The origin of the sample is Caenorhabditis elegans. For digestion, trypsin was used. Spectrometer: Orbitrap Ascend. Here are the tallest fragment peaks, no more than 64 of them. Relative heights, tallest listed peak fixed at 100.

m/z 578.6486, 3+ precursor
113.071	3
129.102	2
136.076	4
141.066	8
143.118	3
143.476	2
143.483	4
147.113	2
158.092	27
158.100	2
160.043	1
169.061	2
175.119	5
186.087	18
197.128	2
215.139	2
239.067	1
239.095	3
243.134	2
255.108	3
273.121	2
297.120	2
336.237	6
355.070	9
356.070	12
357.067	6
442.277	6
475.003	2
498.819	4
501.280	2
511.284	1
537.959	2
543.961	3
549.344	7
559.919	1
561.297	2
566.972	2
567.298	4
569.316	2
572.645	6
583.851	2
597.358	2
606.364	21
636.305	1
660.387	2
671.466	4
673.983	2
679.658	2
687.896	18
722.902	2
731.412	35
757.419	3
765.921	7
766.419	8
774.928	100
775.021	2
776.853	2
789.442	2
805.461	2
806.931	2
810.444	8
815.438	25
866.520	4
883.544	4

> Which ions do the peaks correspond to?
136.076 imm. Y
158.092 a2+
169.061 b2-NH3+
175.119 y1+
186.087 b2+
197.128 TL-H2O internal
215.139 TL internal
255.108 b3-H2O+
273.121 b3+
336.237 y5++
442.277 y7++
498.819 y8++
549.344 y9++
572.645 p-H2O+++
597.358 y10-H2O++
606.364 y10++
671.466 y5+
687.896 y11++
722.902 y12-NH3++
731.412 y12++
765.921 y13-H2O++
766.419 y13-NH3++
774.928 y13++
810.444 y14++
866.520 y7-NH3+
883.544 y7+

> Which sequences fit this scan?
* NASSYNTLPDVKLRR - confident, 99%

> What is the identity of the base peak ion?
You are looking at y13++ at m/z 774.928, which corresponds to the last 13 residues (SSYNTLPDVKLRR), charge 2+.

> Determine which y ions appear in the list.
y1, y5, y7, y8, y9, y10, y11, y12, y13 and y14.

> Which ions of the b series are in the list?
b2 and b3.